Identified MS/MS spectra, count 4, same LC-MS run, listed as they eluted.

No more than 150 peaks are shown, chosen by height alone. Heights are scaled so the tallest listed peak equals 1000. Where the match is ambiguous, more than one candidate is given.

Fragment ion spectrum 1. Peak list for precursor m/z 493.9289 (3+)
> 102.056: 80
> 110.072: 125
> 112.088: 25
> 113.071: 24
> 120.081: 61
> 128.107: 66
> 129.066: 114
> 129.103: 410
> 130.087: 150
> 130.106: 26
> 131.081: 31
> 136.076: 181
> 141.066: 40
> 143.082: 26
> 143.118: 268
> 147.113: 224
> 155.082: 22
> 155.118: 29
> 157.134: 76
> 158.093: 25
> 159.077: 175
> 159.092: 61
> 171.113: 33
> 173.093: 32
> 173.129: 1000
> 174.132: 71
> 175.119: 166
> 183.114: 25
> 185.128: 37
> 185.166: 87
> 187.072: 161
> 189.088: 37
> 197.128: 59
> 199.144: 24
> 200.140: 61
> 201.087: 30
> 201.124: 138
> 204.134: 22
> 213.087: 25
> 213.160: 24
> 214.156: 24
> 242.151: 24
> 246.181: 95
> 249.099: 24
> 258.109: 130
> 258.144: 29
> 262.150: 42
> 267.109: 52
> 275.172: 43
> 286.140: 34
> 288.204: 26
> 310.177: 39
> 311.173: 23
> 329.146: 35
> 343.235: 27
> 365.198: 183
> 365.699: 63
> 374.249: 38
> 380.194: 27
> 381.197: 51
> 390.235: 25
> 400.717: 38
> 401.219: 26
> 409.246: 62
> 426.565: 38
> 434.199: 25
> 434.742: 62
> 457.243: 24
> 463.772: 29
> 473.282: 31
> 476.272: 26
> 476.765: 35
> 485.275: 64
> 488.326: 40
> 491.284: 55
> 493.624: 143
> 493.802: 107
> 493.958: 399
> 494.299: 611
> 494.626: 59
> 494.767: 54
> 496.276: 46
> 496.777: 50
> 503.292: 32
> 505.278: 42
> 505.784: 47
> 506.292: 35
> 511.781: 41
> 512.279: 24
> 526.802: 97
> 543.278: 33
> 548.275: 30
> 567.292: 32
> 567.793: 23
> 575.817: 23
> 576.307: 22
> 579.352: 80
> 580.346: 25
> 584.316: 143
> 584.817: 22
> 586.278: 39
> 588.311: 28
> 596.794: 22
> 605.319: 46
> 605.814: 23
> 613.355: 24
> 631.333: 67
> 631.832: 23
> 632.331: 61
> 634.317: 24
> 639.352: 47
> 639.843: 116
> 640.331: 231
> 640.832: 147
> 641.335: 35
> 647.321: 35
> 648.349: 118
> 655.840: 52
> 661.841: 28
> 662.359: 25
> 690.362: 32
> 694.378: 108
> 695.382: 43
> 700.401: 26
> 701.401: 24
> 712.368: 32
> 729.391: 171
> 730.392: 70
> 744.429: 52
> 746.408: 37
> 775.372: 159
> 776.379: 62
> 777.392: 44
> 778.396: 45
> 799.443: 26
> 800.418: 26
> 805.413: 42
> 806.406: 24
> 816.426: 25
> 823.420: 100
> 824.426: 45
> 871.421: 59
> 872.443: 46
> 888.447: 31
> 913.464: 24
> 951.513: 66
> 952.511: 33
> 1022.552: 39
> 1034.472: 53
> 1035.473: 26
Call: TVGAEAKEDGIYVK
Match confidence: 99%
Next best: n/a
Measured neutral mass: 1478.765 Da | Stretches of unproven order: T1-V2, G10-I11
Annotated peaks:
  102.056 immonium E
  129.103 y1-H2O
  130.087 y1-NH3
  130.106 y1-H2O isotope
  136.076 immonium Y
  147.113 y1
  173.129 a2
  174.132 a2 isotope
  183.114 b2-H2O
  201.124 b2
  246.181 y2
  258.109 internal GAE
  258.144 b3
  311.173 b4-H2O
  329.146 internal GAEA
  409.246 y3
  511.781 y9 2+
  512.279 y9 2+ isotope
  567.292 y10-H2O 2+
  567.793 y10-H2O 2+ isotope
  576.307 y10 2+
  579.352 y5
  639.352 b7-H2O
  640.331 y12 2+
  640.832 y12 2+ isotope
  641.335 y12 2+ 2nd isotope
  694.378 y6
  695.382 y6 isotope
  805.413 y7-H2O
  823.420 y7
  824.426 y7 isotope
  951.513 y8
  952.511 y8 isotope
  1022.552 y9
Probably co-isolated: VADLDAQVR/2 at m/z 493.77, with b2 171.113, y1 175.119, b3 286.140, y4 473.282, y5 588.311, y7 816.426

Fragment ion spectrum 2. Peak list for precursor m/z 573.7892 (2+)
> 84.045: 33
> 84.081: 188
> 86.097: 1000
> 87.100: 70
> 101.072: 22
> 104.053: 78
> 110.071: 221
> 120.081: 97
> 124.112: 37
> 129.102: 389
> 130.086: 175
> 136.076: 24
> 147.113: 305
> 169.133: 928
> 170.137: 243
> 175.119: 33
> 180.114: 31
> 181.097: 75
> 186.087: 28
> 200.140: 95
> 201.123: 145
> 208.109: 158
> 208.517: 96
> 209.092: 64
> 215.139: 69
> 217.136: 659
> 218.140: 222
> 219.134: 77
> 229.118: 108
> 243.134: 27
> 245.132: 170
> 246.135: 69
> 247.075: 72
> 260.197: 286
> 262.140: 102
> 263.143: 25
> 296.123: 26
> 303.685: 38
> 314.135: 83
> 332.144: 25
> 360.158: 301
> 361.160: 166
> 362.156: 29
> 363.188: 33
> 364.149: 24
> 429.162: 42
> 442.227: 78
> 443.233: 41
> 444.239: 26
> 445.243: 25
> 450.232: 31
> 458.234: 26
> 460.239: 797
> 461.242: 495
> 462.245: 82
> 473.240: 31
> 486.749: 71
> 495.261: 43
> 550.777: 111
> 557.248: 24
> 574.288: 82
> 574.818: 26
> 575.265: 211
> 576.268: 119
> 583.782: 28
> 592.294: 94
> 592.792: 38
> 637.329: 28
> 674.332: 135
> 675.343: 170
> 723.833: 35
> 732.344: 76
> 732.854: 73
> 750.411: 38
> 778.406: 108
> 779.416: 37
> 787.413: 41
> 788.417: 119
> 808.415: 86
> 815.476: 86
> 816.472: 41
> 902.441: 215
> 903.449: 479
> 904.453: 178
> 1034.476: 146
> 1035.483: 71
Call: LMDIVDPTDK
Match confidence: 99%
Next best: n/a
Measured neutral mass: 1145.564 Da | Stretches of unproven order: L1-M2, V5-D6
Annotated peaks:
  84.081 immonium K-NH3
  86.097 immonium L/I
  87.100 immonium L/I isotope
  104.053 immonium M
  129.102 y1-H2O
  130.086 y1-NH3
  147.113 y1
  201.123 internal DI-CO
  217.136 a2
  218.140 a2 isotope
  229.118 internal DI
  245.132 b2
  246.135 b2 isotope
  247.075 internal MD
  262.140 y2
  263.143 y2 isotope
  296.123 internal DPT-H2O
  314.135 internal DPT
  360.158 b3
  363.188 y3
  429.162 internal DPTD
  442.227 y4-H2O
  443.233 y4-H2O isotope
  444.239 y4-H2O 2nd isotope
  445.243 a4
  460.239 y4
  461.242 y4 isotope
  462.245 y4 2nd isotope
  473.240 b4
  557.248 y5-H2O
  674.332 y6
  787.413 y7
  902.441 y8

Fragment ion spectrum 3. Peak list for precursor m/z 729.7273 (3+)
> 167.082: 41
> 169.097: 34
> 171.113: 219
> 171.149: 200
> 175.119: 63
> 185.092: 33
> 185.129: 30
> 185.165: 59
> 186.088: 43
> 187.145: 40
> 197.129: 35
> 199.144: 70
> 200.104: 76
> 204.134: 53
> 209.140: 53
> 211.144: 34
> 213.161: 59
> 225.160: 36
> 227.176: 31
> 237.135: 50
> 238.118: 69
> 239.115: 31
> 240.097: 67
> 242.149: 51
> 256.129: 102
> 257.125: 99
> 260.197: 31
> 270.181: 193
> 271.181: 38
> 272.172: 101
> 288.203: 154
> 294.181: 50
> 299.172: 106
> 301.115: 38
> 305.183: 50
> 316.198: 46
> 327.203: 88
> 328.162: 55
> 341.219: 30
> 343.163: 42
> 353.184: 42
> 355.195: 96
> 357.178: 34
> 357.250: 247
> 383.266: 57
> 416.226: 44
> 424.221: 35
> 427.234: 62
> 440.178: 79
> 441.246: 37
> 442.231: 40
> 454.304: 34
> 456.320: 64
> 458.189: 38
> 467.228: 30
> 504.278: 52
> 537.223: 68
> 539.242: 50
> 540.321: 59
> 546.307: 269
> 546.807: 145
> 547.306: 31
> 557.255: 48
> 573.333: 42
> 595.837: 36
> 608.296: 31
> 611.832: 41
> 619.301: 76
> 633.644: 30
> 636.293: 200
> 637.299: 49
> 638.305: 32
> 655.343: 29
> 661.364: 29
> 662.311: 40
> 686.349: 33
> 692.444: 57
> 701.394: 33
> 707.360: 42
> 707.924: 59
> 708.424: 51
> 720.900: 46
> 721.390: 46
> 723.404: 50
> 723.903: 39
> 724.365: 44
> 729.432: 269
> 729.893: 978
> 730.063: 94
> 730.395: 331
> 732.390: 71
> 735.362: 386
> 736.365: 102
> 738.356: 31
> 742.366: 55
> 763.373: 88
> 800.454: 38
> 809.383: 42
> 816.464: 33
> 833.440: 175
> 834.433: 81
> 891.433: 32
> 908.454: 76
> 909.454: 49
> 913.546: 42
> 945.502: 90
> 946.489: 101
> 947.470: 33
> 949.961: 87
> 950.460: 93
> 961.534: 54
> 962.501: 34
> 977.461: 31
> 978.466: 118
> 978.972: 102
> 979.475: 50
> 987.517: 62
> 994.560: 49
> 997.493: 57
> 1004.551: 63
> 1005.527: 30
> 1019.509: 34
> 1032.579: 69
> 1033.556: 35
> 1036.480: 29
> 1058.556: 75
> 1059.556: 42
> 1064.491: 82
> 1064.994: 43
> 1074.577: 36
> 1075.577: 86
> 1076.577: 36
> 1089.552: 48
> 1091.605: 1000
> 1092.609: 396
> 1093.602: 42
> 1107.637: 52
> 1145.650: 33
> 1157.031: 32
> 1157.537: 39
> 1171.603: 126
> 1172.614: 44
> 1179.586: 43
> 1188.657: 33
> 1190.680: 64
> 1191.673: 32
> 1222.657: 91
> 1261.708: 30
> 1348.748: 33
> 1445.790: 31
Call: LAQQLDSPSGVPGNMHVVPLK
Match confidence: 90%
Next best: n/a
Measured neutral mass: 2186.160 Da | Stretches of unproven order: L1-A2, L5-G10, G13-M15, H16-V17, L20-K21
Annotated peaks:
  185.129 b2
  260.197 y2
  328.162 internal AQQ
  357.178 internal QLD
  357.250 y3
  424.221 b4-NH3
  441.246 b4
  456.320 y4
  537.223 internal PGNMH
  546.307 y10 2+
  546.807 y10 2+ isotope
  547.306 y10 2+ 2nd isotope
  595.837 y11 2+
  636.293 internal PGNMHV
  637.299 internal PGNMHV isotope
  638.305 internal PGNMHV 2nd isotope
  692.444 y6
  994.560 y9
  997.493 b10
  1074.577 y10-NH3
  1091.605 y10
  1092.609 y10 isotope
  1190.680 y11
  1191.673 y11 isotope

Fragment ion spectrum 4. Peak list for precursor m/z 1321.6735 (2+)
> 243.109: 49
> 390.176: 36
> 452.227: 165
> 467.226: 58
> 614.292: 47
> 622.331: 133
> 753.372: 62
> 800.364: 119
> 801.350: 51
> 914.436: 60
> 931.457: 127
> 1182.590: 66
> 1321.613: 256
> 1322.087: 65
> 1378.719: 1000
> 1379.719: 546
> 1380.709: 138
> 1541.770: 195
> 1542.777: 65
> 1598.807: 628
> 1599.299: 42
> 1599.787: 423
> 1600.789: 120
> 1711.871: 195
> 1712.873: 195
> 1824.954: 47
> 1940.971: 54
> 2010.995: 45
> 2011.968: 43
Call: ELNQFADLLGYPVTNTLMGLGGYR
Match confidence: 90%
Next best: n/a
Measured neutral mass: 2641.332 Da | Stretches of unproven order: E1-F5, A6-D7, P12-V13, T14-L17, G19-L20, G21-R24
Annotated peaks:
  243.109 internal NQ
  390.176 internal NQF
  452.227 y4
  467.226 b4-H2O
  614.292 b5-H2O
  622.331 y6
  753.372 y7
  800.364 b7-H2O
  801.350 b7-NH3
  914.436 b8-NH3
  931.457 b8
  1182.590 y11
  1378.719 y13
  1379.719 y13 isotope
  1541.770 y14
  1542.777 y14 isotope
  1598.807 y15
  1711.871 y16
  1712.873 y16 isotope
  1824.954 y17
  2010.995 y19

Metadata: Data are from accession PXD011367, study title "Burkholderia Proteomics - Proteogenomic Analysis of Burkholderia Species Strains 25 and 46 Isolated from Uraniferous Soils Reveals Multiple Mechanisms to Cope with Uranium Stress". The material is from Burkholderia sp. H5.7(2011). Two Burkholderia strains isolated from uranium-contaminated soil were grown in microcosms with or without uranyl nitrate to study how they cope with uranium stress. Cell proteomes from treated and untreated cultures at day 1, the time of maximum uranium depletion, were compared by label-free shotgun proteomics alongside genome sequencing. Conditions of this sample: strain: SRS-46; genome: SAMN08567954; material: cells; treatment: untreated (no uranium); dose: 0 µM uranium; time: 1 day; medium: 4 M medium with 0.04% yeast extract. For digestion, trypsin was used. The instrument was Q Exactive.